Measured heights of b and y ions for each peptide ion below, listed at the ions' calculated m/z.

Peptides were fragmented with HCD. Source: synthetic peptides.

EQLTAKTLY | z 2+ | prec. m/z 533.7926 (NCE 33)
182.081:1000 y1|258.108:635 b2|696.393:588 y6|595.345:412 y5|524.308:376 y4
809.477:353 y7|295.165:129 y2|772.420:106 b7|371.193:82 b3|885.504:35 b8
543.277:24 b5|671.372:24 b6|348.700:12 y6++|472.240:12 b4

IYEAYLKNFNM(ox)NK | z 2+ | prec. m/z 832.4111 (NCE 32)
277.155:1000 b2|406.197:680 b3|911.440:520 y7|783.345:500 y6|477.234:480 b4
1024.524:400 y8|261.156:250 y2|1187.588:250 y9|629.816:240 y10++|775.869:220 y12++
640.298:210 b5|1387.667:210 y11|522.234:200 y4|694.337:170 y11++|1258.625:170 y10
147.113:140 y1|408.191:130 y3|594.298:130 y9++|669.302:120 y5|753.382:110 b6
702.337:90 b11++|995.520:70 b8|456.224:50 y7++|1142.588:50 b9|512.766:40 y8++
881.477:30 b7

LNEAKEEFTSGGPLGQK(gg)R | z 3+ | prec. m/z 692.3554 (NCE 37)
602.337:1000 y4|715.421:420 y5|812.474:420 y6|926.517:420 y8|1013.549:280 y9
406.741:250 y6++|228.134:210 b2|869.495:200 y7|545.315:190 y3|175.119:140 y1
1114.596:130 y10|357.177:110 b3|417.257:90 y2|814.394:90 b7|428.214:70 b4
961.463:50 b8|1261.665:50 y11|1390.707:50 y12|1263.585:40 b12|358.214:30 y5++
435.251:30 y7++|463.762:30 y8++|556.309:30 b5|685.352:30 b6

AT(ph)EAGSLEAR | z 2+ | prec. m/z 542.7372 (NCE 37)
632.336:1000 y6|703.373:990 y7|246.156:320 y2|575.315:230 y5|832.416:230 y8
488.283:180 y4|375.199:150 y3|175.119:140 y1|253.058:20 b2

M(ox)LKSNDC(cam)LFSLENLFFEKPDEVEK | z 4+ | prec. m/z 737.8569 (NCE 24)
912.457:1000 y15++|985.991:870 y16++|812.399:380 y13++|868.941:380 y14++|978.438:310 b8
865.354:280 b7|433.181:240 b7++|489.723:230 b8++|657.663:180 y16+++|747.877:140 y12++
563.257:110 b9++|1042.533:110 y17++|705.324:100 b6|606.773:70 b10++|716.346:70 y6
634.314:60 y10++|844.441:60 y7|147.113:40 y1|973.484:40 y8|1120.552:40 y9
1267.620:40 y10|261.127:30 b2|353.165:30 b6++|560.780:30 y9++|695.358:30 y17+++
276.155:20 y2|504.266:20 y4|579.630:20 y14+++|590.297:20 b5|608.640:20 y15+++
663.315:20 b11++|1122.548:20 y18++|422.724:10 y7++